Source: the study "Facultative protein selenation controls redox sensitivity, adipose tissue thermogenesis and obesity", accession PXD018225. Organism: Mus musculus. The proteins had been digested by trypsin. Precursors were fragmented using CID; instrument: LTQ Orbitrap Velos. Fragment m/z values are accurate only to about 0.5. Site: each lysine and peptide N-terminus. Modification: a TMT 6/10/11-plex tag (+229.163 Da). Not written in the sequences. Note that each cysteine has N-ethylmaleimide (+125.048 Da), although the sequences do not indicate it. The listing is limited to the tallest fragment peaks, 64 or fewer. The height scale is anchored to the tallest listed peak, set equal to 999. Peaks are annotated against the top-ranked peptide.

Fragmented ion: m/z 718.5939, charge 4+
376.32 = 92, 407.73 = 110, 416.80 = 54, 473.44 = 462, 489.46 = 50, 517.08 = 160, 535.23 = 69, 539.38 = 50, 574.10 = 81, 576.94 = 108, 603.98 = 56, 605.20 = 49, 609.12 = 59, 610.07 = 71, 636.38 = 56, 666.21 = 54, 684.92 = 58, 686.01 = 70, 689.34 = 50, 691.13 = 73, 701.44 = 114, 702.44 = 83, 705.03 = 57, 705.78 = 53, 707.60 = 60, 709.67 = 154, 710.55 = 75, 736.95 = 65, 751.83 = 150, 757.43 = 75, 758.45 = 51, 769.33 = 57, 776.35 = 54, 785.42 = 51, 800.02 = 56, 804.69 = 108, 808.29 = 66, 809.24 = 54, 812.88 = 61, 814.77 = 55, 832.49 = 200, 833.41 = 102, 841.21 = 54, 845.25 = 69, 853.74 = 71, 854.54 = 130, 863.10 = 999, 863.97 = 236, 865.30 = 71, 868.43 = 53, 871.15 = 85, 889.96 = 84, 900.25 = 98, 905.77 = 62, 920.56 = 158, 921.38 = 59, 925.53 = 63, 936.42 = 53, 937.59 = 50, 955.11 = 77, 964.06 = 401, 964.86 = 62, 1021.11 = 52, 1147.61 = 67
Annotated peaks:
863.10,y(17)++
473.44,b(7)++
964.06,y(19)++
832.49,b(6)
517.08,b(8)++ or b(3)-H2O
920.56,y(18)++
701.44,b(5)-H2O
833.41,b(6) isotope
535.23,b(3)
1147.61,b(9)
925.53,y(9)
868.43,y(8)
First choice: ASFPSILSDPDPDSSNSGFDSSVASR
Confidence: high
Other possibilities: none found
Mods: only the fixed ones
Monoisotopic mass: 2870.3409 Da
Mass error: +1.9 ppm
Explained intensity: 43%
Bond coverage: 7 of 25
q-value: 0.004
Precursor neutral mass: 2870.346 Da
Residues whose order the peaks leave open: A1-F3, P4-I6, P10-S17, F19-R26